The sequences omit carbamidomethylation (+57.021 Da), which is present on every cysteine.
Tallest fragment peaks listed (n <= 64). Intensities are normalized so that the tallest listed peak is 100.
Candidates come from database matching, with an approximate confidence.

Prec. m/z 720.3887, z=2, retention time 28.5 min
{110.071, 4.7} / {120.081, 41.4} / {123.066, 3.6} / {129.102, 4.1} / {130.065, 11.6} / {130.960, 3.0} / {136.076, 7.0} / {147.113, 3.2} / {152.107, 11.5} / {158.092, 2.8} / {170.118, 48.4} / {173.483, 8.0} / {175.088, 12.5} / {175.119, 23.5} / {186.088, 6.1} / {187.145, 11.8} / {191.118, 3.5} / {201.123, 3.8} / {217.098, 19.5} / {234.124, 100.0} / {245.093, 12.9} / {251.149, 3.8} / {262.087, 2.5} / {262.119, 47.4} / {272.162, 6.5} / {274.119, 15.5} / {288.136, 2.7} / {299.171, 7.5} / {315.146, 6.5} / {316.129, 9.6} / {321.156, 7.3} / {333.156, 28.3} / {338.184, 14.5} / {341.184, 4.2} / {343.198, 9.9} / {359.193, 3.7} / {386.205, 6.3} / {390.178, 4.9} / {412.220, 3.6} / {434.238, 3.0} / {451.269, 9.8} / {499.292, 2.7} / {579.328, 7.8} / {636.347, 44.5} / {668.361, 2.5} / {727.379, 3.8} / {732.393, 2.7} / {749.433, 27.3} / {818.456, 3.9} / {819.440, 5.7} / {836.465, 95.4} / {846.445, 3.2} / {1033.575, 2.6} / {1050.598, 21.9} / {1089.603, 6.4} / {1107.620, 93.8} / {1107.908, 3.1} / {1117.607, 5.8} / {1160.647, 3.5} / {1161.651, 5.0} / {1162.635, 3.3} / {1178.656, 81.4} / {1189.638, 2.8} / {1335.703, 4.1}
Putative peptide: NFAGK(+86.04)SLGQIYR
Est. probability: 90%
Other contenders: nothing close
Modified residues: hydroxyisobutyrylation on K5
Calculated monoisotopic mass: 1438.7569 Da
Precursor mass error: +4.2 ppm
Backbone bonds with an ion: 10 of 11
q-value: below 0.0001
Source protein: Vesicular glutamate transporter 2 (Slc17a6, Q8BLE7)
Residues: 18-29
Species: Mus musculus
Measured neutral mass: 1438.763 Da
Order not shown by the fragments: N1-F2
Fragment ions: a2 at 234.124; y7 at 836.465; y9 at 1107.620; y10 at 1178.656; b2 at 262.119; y5 at 636.347; imm. F at 120.081; b3 at 333.156; y6 at 749.433; y1 at 175.119; y8 at 1050.598; y2 at 338.184; b2-NH3 at 245.093; AGK(+86.04) internal at 343.198; y3 at 451.269; b3-NH3 at 316.129; y4 at 579.328; LGQ internal at 299.171; y2-NH3 at 321.156; imm. Y at 136.076; GK(+86.04) internal at 272.162; b3-H2O at 315.146; y9-H2O at 1089.603; SLGQ internal at 386.205; GQ internal at 186.088; y7-NH3 at 819.440; y10-H2O isotope at 1161.651; b4 at 390.178; GK(+86.04)S-H2O internal at 341.184; y7-H2O at 818.456; SL internal at 201.123; GK(+86.04)S internal at 359.193; y10-H2O at 1160.647; y3-NH3 at 434.238; y1-NH3 at 158.092; y8-NH3 at 1033.575

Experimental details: The biological material was derived from Mus musculus. Cleaved with trypsin. Mass spectrometer: Q Exactive Plus. Fragmentation method: HCD.